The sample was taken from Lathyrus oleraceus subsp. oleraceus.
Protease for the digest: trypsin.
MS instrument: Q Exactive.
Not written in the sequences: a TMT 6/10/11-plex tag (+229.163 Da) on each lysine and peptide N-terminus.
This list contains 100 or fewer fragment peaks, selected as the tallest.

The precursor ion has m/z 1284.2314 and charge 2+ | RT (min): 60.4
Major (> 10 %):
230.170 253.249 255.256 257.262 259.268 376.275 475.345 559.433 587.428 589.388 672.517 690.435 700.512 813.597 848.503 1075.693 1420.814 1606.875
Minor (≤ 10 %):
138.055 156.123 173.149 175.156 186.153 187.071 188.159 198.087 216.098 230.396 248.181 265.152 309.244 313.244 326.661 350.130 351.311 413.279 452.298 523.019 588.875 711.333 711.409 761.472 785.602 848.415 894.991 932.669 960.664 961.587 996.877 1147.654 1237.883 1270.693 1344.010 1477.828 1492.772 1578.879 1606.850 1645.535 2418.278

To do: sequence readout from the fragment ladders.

The precursor is at m/z 1284.2314, its charge is 2+, and its neutral mass is 2566.448 Da.

y ladder from the C-terminus, baseline water + proton = 19.018:
y1 376.275: +357.257 = K(+229.16)
y2 475.345: +99.070 = V
y3 589.388: +114.043 = N
y4 690.435: +101.047 = T
y5 761.472: +71.037 = A
y6 848.503: +87.031 = S
y7 961.587: +113.084 = L/I
y? 1147.654: +186.067 = a gap that fits W, or A + D, or E + G (order open)
y? 1492.772: +345.118 = a gap (residues unknown)
Gap from the last y ion to MH+: 1074.68 = a gap (residues unknown)

b-ion series, N-terminus onward, starting at 1.007 (a proton):
b1 587.428: +586.421 = K(+229.16) with the terminal +229.16
b2 700.512: +113.084 = L/I
b3 813.597: +113.085 = L/I
b4 960.664: +147.067 = F
b5 1075.693: +115.029 = D
b? 1420.814: +345.121 = a gap (residues unknown)
b? 1477.828: +57.014 = G
b? 1606.875: +129.047 = E

Result: KLLFD[345.121]GELSATNVK, incomplete where a mass is shown. Mass does not tell L from I, so L stands for either.

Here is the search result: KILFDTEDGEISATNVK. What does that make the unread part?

TED accounts for the 345.121 gap (calc. 345.117).
Whole peptide: calculated 2566.446 Da, measured 2566.448.

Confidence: 99%
Peak identities:
* 230.17 = tag ion
* 376.28 = y1
* 475.35 = y2
* 559.43 = a1
* 587.43 = b1
* 589.39 = y3
* 672.52 = a2
* 690.44 = y4
* 700.51 = b2
* 761.47 = y5
* 785.60 = a3
* 813.60 = b3
* 848.50 = y6
* 894.99 = b12-H2O 2+
* 932.67 = a4
* 960.66 = b4
* 961.59 = y7
* 1075.69 = b5
* 1147.65 = y9
* 1420.81 = b8
* 1477.83 = b9
* 1492.77 = y12
* 1578.88 = a10
* 1606.88 = b10